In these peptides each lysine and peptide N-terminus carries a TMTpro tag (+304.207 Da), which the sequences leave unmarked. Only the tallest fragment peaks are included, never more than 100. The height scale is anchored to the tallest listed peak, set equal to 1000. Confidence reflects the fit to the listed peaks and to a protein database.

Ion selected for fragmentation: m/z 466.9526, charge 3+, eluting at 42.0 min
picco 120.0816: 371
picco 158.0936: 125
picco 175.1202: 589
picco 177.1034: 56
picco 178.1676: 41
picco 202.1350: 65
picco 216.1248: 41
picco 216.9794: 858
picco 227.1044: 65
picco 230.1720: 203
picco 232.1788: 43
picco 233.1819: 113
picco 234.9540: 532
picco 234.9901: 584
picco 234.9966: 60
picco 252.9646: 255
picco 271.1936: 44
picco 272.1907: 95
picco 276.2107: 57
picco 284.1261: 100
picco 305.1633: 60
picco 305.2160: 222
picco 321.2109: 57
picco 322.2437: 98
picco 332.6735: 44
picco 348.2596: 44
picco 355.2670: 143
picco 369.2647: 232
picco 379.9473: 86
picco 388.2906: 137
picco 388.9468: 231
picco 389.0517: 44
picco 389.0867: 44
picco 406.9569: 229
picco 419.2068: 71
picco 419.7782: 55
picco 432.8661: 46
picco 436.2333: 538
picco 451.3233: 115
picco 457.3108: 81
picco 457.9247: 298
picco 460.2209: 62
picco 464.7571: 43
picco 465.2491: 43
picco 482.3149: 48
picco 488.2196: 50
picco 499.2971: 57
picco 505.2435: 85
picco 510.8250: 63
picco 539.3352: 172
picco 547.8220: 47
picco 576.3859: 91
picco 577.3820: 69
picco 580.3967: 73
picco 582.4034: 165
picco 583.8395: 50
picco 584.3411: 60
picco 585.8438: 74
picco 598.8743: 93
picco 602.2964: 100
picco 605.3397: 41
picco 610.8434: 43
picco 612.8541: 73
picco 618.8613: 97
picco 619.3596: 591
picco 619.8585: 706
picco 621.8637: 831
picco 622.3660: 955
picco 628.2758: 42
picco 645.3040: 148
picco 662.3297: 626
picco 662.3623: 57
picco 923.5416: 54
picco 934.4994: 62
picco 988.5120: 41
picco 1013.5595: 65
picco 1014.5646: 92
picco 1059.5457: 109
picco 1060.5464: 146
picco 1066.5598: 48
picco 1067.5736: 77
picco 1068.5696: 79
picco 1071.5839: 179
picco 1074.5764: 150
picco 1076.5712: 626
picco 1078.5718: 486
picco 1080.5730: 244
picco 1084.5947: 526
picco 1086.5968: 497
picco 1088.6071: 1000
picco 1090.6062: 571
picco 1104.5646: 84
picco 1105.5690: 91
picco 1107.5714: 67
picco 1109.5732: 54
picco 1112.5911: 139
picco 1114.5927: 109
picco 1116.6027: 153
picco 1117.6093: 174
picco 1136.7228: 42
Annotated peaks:
- y1, 175.1202
- y4, 436.2333
- y6, 662.3297
- b1^2, 369.2647
- b3^2, 482.3149
- b4^2, 510.8250
- b5^2, 539.3352
- y1-NH3, 158.0936
- y2-NH3, 305.1633
- y4-NH3, 419.2068
- y6-NH3, 645.3040
- F immonium, 120.0816
- intact tag, 305.2160
Best match: KPEGGFR, 0.95
Formula: C51[13C]14H105N13[15N]4O16
Theoretical neutral mass: 1397.8276 Da
From protein: Plasma membrane calcium-transporting ATPase 4 (Atp2b4, Q6Q477)
Protein's organism: Mus musculus
Measured neutral mass: 1397.836 Da
Stretches of unproven order: P2-E3

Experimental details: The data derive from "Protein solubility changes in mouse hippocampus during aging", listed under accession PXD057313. Organism of origin: Mus musculus. Sample conditions: run type: fraction series; material: hippocampus; fraction: 6. The digest was prepared with trypsin. These are HCD spectra acquired on Orbitrap Exploris 480.